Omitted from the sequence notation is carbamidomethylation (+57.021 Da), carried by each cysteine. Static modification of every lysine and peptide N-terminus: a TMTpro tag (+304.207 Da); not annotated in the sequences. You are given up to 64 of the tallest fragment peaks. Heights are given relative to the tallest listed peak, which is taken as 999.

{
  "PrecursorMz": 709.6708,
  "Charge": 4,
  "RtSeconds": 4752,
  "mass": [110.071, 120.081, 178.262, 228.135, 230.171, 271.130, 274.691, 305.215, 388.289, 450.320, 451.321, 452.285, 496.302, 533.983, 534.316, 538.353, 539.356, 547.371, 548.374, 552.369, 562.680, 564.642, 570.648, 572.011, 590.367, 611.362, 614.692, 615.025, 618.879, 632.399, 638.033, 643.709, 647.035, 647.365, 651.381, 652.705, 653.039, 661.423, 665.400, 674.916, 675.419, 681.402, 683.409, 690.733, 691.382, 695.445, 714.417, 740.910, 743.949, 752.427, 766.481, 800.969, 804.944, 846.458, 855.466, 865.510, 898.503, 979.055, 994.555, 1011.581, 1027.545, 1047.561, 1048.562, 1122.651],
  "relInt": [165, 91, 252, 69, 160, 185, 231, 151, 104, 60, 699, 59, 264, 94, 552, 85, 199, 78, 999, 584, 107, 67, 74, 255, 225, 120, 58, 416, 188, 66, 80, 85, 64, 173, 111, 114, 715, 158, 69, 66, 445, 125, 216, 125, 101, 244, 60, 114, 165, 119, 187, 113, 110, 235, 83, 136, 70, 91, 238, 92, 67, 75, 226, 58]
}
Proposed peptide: VIDKDGIHNLENIAFPK
How sure: firm
Elemental formula: C111[13C]21H214N26[15N]6O35 | Share of listed intensity explained: 58% | Bonds covered: 13 of 16 | Organism: Mus musculus
Matched peaks:
110.071,Imm-H
120.081,Imm-F
228.135,NL internal
274.691,y2++
305.215,intact tag
451.321,y1
496.302,b8+++
533.983,y11+++
534.316,b9+++
548.374,y2
572.011,b10+++
590.367,b5++
615.025,b11+++
618.879,b6++
632.399,b3
653.039,b12+++
661.423,IDK internal
675.419,b7++
690.733,b13+++
695.445,y3
714.417,b14+++
743.949,b8++
766.481,y4
800.969,b9++
979.055,b12++
1122.651,y7

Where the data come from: The sample was obtained from Mus musculus. Recorded for this sample: material: heart. The digestion used trypsin. These are HCD spectra acquired on Orbitrap Fusion Lumos.